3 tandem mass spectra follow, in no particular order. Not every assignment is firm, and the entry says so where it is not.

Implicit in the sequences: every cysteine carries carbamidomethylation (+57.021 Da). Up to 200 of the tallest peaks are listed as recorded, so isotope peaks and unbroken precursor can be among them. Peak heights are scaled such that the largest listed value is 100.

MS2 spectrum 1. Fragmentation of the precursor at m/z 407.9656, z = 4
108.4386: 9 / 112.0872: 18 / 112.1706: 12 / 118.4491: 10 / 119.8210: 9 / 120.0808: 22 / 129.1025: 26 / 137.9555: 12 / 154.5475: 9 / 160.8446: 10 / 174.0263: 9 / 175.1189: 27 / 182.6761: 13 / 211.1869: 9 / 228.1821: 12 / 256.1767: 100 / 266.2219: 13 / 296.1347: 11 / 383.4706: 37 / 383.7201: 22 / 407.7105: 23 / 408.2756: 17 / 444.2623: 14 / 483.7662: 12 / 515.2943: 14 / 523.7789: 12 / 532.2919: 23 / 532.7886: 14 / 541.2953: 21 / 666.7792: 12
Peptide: no reliable match
Neutral mass: 1627.833 Da

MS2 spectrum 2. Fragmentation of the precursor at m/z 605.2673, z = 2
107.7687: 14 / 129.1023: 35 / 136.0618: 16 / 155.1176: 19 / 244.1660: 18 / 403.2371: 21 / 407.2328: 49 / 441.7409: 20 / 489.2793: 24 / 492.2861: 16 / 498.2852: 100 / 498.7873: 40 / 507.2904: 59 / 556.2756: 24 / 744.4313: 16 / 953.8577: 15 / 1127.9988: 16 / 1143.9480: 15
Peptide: none found
Neutral mass: 1208.520 Da

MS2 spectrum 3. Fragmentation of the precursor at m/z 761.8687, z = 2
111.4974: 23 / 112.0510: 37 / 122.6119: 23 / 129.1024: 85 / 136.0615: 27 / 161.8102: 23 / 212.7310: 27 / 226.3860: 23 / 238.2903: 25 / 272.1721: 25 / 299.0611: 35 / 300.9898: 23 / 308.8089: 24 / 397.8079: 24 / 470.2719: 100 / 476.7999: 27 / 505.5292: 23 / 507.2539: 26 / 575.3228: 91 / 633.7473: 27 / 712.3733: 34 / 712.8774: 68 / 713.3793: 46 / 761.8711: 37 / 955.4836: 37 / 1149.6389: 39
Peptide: unidentified
Neutral mass: 1521.723 Da

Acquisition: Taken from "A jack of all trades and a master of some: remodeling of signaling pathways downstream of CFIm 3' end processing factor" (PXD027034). The sample material stems from Homo sapiens. Spectrometer: Q Exactive HF.